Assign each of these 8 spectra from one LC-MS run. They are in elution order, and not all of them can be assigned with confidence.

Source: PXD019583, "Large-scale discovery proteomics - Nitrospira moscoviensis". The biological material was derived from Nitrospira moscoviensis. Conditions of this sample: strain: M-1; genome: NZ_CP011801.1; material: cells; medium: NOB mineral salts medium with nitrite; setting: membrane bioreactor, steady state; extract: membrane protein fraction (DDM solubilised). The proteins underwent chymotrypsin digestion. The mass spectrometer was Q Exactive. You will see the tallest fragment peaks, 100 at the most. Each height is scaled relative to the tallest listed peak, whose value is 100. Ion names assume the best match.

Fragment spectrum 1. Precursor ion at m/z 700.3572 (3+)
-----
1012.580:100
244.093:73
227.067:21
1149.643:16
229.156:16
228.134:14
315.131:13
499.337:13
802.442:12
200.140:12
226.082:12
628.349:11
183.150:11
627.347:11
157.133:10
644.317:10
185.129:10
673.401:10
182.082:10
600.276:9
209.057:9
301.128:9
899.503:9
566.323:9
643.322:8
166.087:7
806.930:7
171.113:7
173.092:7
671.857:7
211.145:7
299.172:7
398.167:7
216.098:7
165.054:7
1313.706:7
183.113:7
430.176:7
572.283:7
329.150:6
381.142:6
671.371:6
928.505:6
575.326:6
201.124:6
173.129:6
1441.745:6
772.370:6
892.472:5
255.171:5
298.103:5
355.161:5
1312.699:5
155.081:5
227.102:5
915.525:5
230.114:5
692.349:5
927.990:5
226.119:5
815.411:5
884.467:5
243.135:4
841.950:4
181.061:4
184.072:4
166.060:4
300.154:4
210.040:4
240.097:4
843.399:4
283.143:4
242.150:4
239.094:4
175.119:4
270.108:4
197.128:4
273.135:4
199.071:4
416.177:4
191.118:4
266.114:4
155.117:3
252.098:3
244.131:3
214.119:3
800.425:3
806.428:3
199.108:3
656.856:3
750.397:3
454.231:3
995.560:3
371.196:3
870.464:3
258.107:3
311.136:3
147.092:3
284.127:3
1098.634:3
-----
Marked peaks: 673.401 y6+ | 802.442 y7+ | 915.525 y8+ | 1012.580 y9+ | 1149.643 y10+ | 575.326 y10++ | 1312.699 y11+ | 656.856 y11++ | 1441.745 y12+ | 806.428 y14++ | 841.950 y15++ | 892.472 y16++ | 927.990 y17++ | 244.093 b2+ | 315.131 b3+ | 416.177 b4+ | 228.134 y2-H2O+ | 995.560 y9-NH3+ | 566.323 y10-H2O++ | 226.082 b2-H2O+ | 227.067 b2-NH3+ | 298.103 b3-NH3+ | 398.167 b4-H2O+ | 216.098 a2+ | 155.081 int. AT-H2O | 171.113 int. GL | 173.092 int. AT | 183.150 int. PI-CO | 211.145 int. PI | 214.119 int. VN | 226.119 int. ATA-H2O | 230.114 int. TAG | 242.150 int. AGL | 243.135 int. LE | 244.131 int. ATA | 273.135 int. YH-CO | 300.154 int. GLE | 301.128 int. YH | 371.196 int. AGLE | 430.176 int. EYH | 806.930 y14++ 13C | 1313.706 y11+ 13C
Suggested sequence: DQATAGLEYHPIETARVNL selected as M+1 (99%)
Modified residues: none
Elemental formula: C91H144N26O31
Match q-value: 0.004
Taxon: Nitrospira moscoviensis
Neutral mass: 2098.050 Da (M+1 peak)

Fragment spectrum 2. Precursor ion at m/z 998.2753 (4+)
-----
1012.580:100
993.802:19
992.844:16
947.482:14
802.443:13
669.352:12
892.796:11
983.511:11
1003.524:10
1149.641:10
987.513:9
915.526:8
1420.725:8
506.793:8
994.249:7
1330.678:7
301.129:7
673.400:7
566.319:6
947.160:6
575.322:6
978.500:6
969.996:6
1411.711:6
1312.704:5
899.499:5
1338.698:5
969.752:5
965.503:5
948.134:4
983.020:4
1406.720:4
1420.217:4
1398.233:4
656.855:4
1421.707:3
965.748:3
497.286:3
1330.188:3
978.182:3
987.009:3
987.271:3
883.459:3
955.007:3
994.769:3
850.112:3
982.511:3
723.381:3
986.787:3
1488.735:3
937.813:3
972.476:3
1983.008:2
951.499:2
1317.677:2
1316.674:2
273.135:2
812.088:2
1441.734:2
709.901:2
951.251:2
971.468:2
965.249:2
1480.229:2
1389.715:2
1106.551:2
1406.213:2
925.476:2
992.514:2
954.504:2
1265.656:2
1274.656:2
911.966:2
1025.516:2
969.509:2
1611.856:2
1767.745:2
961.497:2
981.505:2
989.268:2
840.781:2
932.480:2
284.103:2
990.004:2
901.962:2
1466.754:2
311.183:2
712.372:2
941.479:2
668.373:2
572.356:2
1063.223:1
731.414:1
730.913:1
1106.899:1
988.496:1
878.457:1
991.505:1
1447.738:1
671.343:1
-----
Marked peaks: 572.356 y5+ | 673.400 y6+ | 802.443 y7+ | 915.526 y8+ | 1012.580 y9+ | 506.793 y9++ | 1149.641 y10+ | 575.322 y10++ | 1312.704 y11+ | 656.855 y11++ | 1441.734 y12+ | 1611.856 y14+ | 1983.008 y18+ | 1447.738 y25++ | 965.503 y25+++ | 951.251 y33++++ | 497.286 b5+ | 723.381 b7+ | 730.913 b13++ | 1003.524 b17++ | 669.352 b17+++ | 812.088 b22+++ | 1338.698 b24++ | 892.796 b24+++ | 1420.217 b25++ | 947.160 b25+++ | 1488.735 b26++ | 992.844 b26+++ | 566.319 y10-H2O++ | 712.372 y12-H2O++ | 883.459 y16-H2O++ | 983.020 y18-H2O++ | 983.511 y18-NH3++ | 1265.656 b23-NH3++ | 1330.188 b24-NH3++ | 1411.711 b25-NH3++ | 1480.229 b26-NH3++ | 273.135 int. YH-CO | 301.129 int. YH | 311.183 int. PGR | 668.373 int. PIETAR | 731.414 b13++ 13C | 951.499 y33++++ 13C | 1420.725 b25++ 13C
Suggested sequence: SVPGRPENTRLPRWPFDQATAGLEYHPIETARVNL selected as M+2 (90%)
Modified residues: none
Elemental formula: C178H275N53O52
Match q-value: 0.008
Taxon: Nitrospira moscoviensis
Neutral mass: 3989.072 Da (M+2 peak)

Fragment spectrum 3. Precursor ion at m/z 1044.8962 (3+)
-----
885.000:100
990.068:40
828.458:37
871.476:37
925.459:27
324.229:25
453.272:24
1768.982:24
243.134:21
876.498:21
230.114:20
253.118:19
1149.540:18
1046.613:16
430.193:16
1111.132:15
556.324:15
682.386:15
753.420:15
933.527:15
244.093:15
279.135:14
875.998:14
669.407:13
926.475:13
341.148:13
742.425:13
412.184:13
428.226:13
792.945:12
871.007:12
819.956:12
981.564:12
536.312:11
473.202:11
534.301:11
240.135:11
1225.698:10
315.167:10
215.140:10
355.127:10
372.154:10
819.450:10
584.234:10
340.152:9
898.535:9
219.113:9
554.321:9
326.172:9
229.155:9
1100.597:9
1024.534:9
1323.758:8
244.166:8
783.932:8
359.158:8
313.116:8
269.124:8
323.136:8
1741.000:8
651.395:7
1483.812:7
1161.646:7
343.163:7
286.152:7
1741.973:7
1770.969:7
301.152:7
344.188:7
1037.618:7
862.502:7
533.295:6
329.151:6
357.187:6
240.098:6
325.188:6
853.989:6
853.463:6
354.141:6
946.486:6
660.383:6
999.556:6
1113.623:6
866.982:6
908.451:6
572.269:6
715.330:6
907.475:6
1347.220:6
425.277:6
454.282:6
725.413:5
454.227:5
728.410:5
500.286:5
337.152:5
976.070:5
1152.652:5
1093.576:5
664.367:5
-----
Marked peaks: 253.118 y2+ | 340.152 y3+ | 286.152 b2+ | 357.187 b3+ | 428.226 b4+ | 556.324 b5+ | 669.407 b6+ | 871.476 b8+ | 999.556 b9+ | 500.286 b9++ | 1483.812 b15+ | 742.425 b15++ | 792.945 b16++ | 828.458 b17++ | 1768.982 b18+ | 885.000 b18++ | 933.527 b19++ | 990.068 b20++ | 1046.613 b21++ | 1111.132 b22++ | 1161.646 b23++ | 1225.698 b24++ | 1347.220 b27++ | 269.124 b2-NH3+ | 651.395 b6-H2O+ | 853.463 b8-H2O+ | 981.564 b9-H2O+ | 1152.652 b11-NH3+ | 783.932 b16-H2O++ | 819.450 b17-H2O++ | 819.956 b17-NH3++ | 875.998 b18-H2O++ | 876.498 b18-NH3++ | 1037.618 b21-H2O++ | 1741.000 a18+ | 215.140 int. LT | 230.114 int. TQ | 243.134 int. IE | 244.093 int. AGD | 301.152 int. TQA | 315.167 int. GGSL | 324.229 int. LPI | 341.148 int. ETQ-H2O | 343.163 int. AGDV | 359.158 int. ETQ | 372.154 int. QAGD | 430.193 int. ETQA | 453.272 int. PIIE | 554.321 int. PIIET
Suggested sequence: ERAAKLSDKLGGGSLTALPIIETQAGDVSAY selected as M+1 (99%)
Modified residues: none
Elemental formula: C136H227N37O47
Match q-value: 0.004
Taxon: Nitrospira moscoviensis
Neutral mass: 3131.667 Da (M+1 peak)

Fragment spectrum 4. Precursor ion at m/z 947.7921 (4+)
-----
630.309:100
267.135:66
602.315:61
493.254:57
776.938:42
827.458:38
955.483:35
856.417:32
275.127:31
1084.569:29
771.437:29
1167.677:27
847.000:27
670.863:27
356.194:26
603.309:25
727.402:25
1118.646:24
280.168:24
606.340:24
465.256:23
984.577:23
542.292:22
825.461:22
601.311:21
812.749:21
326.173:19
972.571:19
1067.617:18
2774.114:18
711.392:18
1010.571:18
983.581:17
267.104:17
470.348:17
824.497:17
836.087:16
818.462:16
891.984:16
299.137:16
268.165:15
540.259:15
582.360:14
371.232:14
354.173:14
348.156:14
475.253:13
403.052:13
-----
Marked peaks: 267.135 y2+ | 1010.571 y18++ | 356.194 b3+ | 493.254 b4+ | 630.309 b5+ | 856.417 b7+ | 955.483 b8+ | 542.292 b9++ | 606.340 b10++ | 670.863 b11++ | 727.402 b12++ | 776.938 b13++ | 827.458 b14++ | 818.462 b21+++ | 475.253 b4-H2O+ | 465.256 a4+ | 602.315 a5+ | 275.127 int. HH | 326.173 int. PEV | 371.232 int. KEI
Suggested sequence: VQQHHPEVKKEIVTISKIDDKVGGRLKEIITTF selected as M+2 (90%)
Modified residues: none
Elemental formula: C170H285N47O50
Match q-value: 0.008
Taxon: Nitrospira moscoviensis
Neutral mass: 3787.139 Da (M+2 peak)

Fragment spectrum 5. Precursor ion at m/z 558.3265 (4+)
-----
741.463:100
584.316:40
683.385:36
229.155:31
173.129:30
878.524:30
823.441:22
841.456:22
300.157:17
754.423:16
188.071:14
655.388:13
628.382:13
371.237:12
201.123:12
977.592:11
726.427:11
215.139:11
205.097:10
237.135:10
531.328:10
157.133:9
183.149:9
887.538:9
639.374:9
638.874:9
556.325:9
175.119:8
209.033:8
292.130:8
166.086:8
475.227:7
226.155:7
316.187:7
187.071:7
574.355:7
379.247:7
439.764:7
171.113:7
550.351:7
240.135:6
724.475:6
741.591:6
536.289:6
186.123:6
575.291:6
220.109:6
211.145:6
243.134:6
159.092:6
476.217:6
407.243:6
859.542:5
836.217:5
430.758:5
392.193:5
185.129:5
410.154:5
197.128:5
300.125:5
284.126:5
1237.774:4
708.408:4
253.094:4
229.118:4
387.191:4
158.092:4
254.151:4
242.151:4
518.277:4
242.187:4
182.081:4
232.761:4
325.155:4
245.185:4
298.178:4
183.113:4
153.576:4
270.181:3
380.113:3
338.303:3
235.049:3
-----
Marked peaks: 531.328 y5+ | 741.463 y7+ | 371.237 y7++ | 878.524 y8+ | 439.764 y8++ | 977.592 y9+ | 574.355 y11++ | 638.874 y12++ | 229.118 b2+ | 584.316 b6+ | 683.385 b7+ | 754.423 b8+ | 841.456 b9+ | 430.758 y8-H2O++ | 823.441 b9-H2O+ | 201.123 a2+ | 556.325 a6+ | 655.388 a7+ | 726.427 a8+ | 171.113 int. AV | 183.149 int. PI-CO | 187.071 int. EG | 197.128 int. IT-H2O | 211.145 int. PI | 215.139 int. IT | 237.135 int. VH | 242.151 int. AVA | 243.134 int. IE | 270.181 int. GIV | 300.157 int. IEG | 387.191 int. SIEG | 407.243 int. GIVH | 639.374 y12++ 13C
Suggested sequence: DLRAGAVASIEGIVHPITAARL (99%)
Modified residues: none
Elemental formula: C98H168N30O29
Error: +7.9 ppm
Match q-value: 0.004
Taxon: Nitrospira moscoviensis
Neutral mass: 2229.277 Da
Cleavage: one end was not made by the enzyme

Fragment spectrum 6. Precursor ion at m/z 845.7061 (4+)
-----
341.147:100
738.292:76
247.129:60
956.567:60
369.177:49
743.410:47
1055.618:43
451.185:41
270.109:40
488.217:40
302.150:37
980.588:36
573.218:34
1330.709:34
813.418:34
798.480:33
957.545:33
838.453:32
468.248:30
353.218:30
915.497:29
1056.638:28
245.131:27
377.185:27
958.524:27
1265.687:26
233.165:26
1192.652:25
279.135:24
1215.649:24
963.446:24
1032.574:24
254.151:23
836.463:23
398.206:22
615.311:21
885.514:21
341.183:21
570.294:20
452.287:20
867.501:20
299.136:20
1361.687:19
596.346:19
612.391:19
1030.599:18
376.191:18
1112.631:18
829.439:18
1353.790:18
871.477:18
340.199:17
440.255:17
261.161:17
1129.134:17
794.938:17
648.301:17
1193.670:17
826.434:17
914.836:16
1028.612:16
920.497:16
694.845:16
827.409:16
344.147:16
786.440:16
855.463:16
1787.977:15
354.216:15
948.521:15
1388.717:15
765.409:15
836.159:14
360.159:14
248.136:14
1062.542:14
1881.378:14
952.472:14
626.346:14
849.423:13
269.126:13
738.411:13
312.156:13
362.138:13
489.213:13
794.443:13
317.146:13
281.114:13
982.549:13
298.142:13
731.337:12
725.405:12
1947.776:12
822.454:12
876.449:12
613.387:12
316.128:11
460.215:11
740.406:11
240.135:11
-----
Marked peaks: 247.129 y2+ | 612.391 b6+ | 798.480 b8+ | 885.514 b9+ | 956.567 b10+ | 1055.618 b11+ | 1112.631 b12+ | 1330.709 b14+ | 794.443 b16++ | 1787.977 b18+ | 958.524 b19++ | 1265.687 b25++ | 914.836 b27+++ | 867.501 b9-H2O+ | 829.439 b17-NH3++ | 794.938 b16++ 13C
Suggested sequence: GVSRVISVSAVGSMKESIKPGDVVFPDQFIDL selected as M+3 (90%)
Modified residues: none
Elemental formula: C151H246N38O47S
Taxon: Nitrospira moscoviensis
Neutral mass: 3378.795 Da (M+3 peak)

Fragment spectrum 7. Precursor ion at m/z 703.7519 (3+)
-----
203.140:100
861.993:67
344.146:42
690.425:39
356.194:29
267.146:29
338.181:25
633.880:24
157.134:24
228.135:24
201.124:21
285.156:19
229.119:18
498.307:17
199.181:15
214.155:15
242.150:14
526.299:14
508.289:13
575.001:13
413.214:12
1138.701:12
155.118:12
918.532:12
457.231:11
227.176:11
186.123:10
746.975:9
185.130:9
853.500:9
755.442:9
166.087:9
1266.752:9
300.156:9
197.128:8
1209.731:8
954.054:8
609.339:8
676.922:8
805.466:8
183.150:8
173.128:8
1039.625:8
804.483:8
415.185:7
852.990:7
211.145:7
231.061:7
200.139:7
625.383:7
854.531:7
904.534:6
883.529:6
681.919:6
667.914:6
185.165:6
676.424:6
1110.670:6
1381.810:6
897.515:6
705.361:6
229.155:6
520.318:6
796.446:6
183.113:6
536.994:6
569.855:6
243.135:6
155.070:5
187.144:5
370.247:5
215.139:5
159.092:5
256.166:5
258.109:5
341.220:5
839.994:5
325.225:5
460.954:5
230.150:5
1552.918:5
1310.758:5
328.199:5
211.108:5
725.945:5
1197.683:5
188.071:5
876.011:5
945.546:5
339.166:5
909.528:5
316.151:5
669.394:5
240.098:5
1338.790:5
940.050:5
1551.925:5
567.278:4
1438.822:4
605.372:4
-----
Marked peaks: 203.140 y2+ | 285.156 b3+ | 356.194 b4+ | 413.214 b5+ | 526.299 b6+ | 755.442 b8+ | 883.529 b9+ | 1039.625 b11+ | 520.318 b11++ | 1138.701 b12+ | 569.855 b12++ | 1266.752 b13+ | 633.880 b13++ | 690.425 b14++ | 746.975 b15++ | 804.483 b16++ | 861.993 b17++ | 918.532 b18++ | 954.054 b19++ | 185.130 y2-H2O+ | 256.166 y3-H2O+ | 669.394 y13-NH3++ | 904.534 y18-NH3++ | 267.146 b3-H2O+ | 338.181 b4-H2O+ | 339.166 b4-NH3+ | 508.289 b6-H2O+ | 609.339 b7-H2O+ | 681.919 b14-NH3++ | 852.990 b17-H2O++ | 909.528 b18-H2O++ | 945.546 b19-NH3++ | 328.199 a4+ | 498.307 a6+ | 186.123 int. GK | 187.144 int. IT-CO | 197.128 int. IT-H2O | 199.181 int. IL-CO | 200.139 int. KA | 201.124 int. LD-CO | 214.155 int. QI-CO | 215.139 int. IT | 227.176 int. IL | 228.135 int. VQ | 229.119 int. LD | 230.150 int. TK | 231.061 int. DD | 242.150 int. QI | 300.156 int. DLA | 341.220 int. VQI | 344.146 int. LDD | 370.247 int. KAGI | 415.185 int. DDLA | 457.231 int. ILDD | 853.500 b17-H2O++ 13C
Suggested sequence: [Formyl]-AGKAGITKKGVVQILDDLAAL (80%)
Neutral mass: 2108.234 Da

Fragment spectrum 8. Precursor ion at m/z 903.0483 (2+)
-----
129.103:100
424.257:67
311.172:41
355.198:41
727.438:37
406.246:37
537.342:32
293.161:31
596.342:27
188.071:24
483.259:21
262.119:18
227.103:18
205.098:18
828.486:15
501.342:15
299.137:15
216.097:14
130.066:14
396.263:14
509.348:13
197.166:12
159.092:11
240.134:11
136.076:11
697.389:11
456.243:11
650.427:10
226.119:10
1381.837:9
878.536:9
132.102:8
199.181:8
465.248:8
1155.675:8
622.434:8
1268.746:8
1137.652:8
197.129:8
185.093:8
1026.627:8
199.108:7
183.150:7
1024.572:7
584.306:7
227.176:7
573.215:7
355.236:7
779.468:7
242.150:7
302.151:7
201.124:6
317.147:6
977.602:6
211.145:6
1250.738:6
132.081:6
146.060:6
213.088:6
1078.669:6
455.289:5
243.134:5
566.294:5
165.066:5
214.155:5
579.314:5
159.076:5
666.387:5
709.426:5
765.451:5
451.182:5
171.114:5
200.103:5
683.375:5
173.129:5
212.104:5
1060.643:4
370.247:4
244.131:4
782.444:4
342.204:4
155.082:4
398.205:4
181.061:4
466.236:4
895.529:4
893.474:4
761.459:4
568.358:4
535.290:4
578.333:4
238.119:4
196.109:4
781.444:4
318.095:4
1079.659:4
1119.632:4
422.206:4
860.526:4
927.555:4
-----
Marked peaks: 132.102 y1+ | 501.342 y4+ | 727.438 y6+ | 828.486 y7+ | 927.555 y8+ | 1026.627 y9+ | 1155.675 y10+ | 578.333 y10++ | 1268.746 y11+ | 1381.837 y12+ | 155.082 b2+ | 311.172 b3+ | 424.257 b4+ | 537.342 b5+ | 650.427 b6+ | 779.468 b7+ | 878.536 b8+ | 977.602 b9+ | 227.176 y2-H2O+ | 355.236 y3-H2O+ | 709.426 y6-H2O+ | 1137.652 y10-H2O+ | 1250.738 y11-H2O+ | 293.161 b3-H2O+ | 406.246 b4-H2O+ | 761.459 b7-H2O+ | 860.526 b8-H2O+ | 1060.643 b10-H2O+ | 396.263 a4+ | 509.348 a5+ | 622.434 a6+ | 342.204 int. LEV | 355.198 int. PEK | 370.247 int. KQL | 455.289 int. LLEV | 483.259 int. PEKQ | 596.342 int. PEKQL
Suggested sequence: PGK[Formyl]ILLEVVTPEKQLL (60%); or [Formyl]-PGKILLEVVTPEKQLL (30%)
The site of the modification is ambiguous.
Taxon: Nitrospira moscoviensis
Neutral mass: 1804.082 Da